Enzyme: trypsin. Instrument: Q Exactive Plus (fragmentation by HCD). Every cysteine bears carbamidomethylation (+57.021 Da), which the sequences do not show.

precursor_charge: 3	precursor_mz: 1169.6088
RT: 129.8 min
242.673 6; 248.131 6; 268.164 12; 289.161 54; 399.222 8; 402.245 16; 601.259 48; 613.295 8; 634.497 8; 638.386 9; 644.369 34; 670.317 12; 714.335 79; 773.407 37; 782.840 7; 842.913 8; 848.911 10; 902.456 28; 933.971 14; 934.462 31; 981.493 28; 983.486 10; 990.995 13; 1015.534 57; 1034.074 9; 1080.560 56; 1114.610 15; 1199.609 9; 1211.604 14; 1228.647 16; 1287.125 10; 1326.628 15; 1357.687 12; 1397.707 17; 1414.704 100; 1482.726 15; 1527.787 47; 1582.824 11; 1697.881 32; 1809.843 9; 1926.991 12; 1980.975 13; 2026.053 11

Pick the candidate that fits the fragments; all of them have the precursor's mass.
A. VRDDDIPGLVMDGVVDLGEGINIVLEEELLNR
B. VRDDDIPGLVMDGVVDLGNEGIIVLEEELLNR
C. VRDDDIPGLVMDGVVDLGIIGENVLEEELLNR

(C)
The number of matched b and y ions is 17 for A, 19 for B and 21 for C.

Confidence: 99%
Peak annotations: IPG internal 268.164 | y2 289.161 | DLGI internal 399.222 | y3 402.245 | b5 601.259 | PGLVMD internal 613.295 | y5 644.369 | b6 714.335 | y6 773.407 | b16 2+ 848.911 | y7 902.456 | b18 2+ 933.971 | b9 981.493 | y8 1015.534 | b10 1080.560 | y9 1114.610 | b11 1211.604 | y10 1228.647 | b12 1326.628 | y11 1357.687 | y12-NH3 1397.707 | y12 1414.704 | b14 1482.726 | y13 1527.787 | y15 1697.881